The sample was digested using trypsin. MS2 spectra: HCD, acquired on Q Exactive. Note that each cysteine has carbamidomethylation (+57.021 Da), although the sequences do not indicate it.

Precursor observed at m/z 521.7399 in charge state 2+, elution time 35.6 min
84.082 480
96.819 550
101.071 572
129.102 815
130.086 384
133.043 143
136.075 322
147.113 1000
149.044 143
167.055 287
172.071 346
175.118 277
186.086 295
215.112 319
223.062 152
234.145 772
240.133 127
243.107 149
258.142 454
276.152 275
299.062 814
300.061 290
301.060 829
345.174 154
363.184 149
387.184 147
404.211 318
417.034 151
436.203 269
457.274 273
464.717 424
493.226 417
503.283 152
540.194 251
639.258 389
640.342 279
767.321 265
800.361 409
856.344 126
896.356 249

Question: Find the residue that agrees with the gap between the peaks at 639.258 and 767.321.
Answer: They sit 128.063 apart, and that matches glutamine (Q) (residue mass 128.059).

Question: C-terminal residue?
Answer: Residue: lysine (K).

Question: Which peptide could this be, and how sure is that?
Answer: GGGACHVQEK
Confidence: high, 99%

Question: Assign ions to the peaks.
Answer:
147.113  y1
276.152  y2
404.211  y3
503.283  y4
640.342  y5
800.361  y6
436.203  y7 2+
464.717  y8 2+
493.226  y9 2+
172.071  b3
243.107  b4
540.194  b6
639.258  b7
767.321  b8
896.356  b9
129.102  y1-H2O
130.086  y1-NH3
258.142  y2-H2O
387.184  y3-NH3
215.112  a4
186.086  internal-GGA
84.082  K-NH3 immonium
101.071  Q immonium
133.043  C(cam) immonium

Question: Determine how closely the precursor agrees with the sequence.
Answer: m/z (calc) = 521.7404; error = -0.9 ppm.

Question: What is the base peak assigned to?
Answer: The ion observed at m/z 147.113 is y1. It represents the last residue (K), charge 1+.

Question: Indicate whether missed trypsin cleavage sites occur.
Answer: No missed cleavages.

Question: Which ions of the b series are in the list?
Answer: b3, b4, b6, b7, b8 and b9.